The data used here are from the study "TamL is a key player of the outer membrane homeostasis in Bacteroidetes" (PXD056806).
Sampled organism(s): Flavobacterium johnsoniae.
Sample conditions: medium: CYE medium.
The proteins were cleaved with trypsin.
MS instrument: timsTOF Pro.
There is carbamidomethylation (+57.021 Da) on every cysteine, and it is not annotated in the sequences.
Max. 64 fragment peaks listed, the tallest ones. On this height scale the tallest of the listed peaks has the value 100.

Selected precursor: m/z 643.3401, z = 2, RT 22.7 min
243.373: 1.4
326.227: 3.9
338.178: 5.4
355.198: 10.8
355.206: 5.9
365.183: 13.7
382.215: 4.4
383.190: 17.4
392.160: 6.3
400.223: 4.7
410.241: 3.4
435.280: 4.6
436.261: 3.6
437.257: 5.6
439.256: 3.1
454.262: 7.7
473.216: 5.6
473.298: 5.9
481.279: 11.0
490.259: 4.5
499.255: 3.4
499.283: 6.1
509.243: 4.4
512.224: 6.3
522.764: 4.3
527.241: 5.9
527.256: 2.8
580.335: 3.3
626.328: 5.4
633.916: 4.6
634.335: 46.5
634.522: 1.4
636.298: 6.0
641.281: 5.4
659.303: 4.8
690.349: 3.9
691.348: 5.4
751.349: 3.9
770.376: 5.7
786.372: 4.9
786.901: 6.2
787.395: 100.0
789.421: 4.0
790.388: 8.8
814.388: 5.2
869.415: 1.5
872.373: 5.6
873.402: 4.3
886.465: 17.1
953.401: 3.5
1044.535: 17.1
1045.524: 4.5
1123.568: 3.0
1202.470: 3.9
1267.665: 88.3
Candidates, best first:
* QLGTVPNSEVNK, 90%
Mods: none; Formula: C54H92N16O20; Theoretical neutral mass: 1284.6674 Da; Precursor error: -1.3 ppm; Cleavages seen: 4 of 11; Order not fixed by the main ion series: Q1-L2, G3-T4, N7-K12
Assignments: int. GTVP at 355.198 | b4-H2O at 382.215 | b4-NH3 at 383.190 | b4 at 400.223 | b5-H2O at 481.279 | b5 at 499.283 | y10++ at 522.764 | precursor-H2O++ at 634.335 | y6 at 690.349 | y7-NH3 at 770.376 | y7 at 787.395 | y8 at 886.465 | y10 at 1044.535